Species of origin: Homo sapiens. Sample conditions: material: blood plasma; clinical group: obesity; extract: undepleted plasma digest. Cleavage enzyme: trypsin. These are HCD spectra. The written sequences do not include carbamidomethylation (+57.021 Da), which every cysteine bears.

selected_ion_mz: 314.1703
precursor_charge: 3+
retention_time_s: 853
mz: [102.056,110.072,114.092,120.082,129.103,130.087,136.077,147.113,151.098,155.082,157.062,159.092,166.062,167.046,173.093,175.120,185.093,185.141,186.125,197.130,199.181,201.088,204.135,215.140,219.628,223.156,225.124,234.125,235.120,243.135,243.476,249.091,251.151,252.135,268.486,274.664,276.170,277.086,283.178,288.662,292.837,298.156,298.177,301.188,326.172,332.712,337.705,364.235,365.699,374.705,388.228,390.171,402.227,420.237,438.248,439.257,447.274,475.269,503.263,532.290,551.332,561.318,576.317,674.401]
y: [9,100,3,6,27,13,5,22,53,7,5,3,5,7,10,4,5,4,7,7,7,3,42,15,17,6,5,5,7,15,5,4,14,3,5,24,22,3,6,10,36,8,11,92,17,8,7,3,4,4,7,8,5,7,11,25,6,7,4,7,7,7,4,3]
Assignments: immonium H at 110.072, y3 at 301.188, y3 2+ at 151.098, y2 at 204.135, p-CH4SO 3+ at 292.837, y1-H2O at 129.103, b4-CH4SO at 439.257, y1 at 147.113, y5 2+ at 276.170, y4 2+ at 219.628, b3-CH4SO at 326.172, int(EI) at 243.135, int(EI-CO) at 215.140, int(LH) at 251.151, y1-NH3 at 130.087, y4 at 438.248, immonium E at 102.056, y6 2+ at 332.712, b3 at 390.171, y4-H2O at 420.237, y2-H2O at 186.125, y7-H2O 2+ at 388.228, y5 at 551.332, int(HP) at 235.120, int(PG) at 155.082, y3-H2O at 283.178, int(LH-CO) at 223.156, int(EI-H2O) at 225.124, b5-CH4SO at 576.317, a2 at 249.091, b2 at 277.086, int(ILH) at 364.235
Interpretation: M[+15.9949]EILHPGK, firm
Theoretical neutral mass: 939.4848 Da
Share of listed intensity explained: 76%
Cleavages seen: 6 of 7
Protein: Complement component C6 (C6, P13671)
Organism: Homo sapiens
Precursor neutral mass: 939.489 Da
Residues the ladder does not order: M1-E2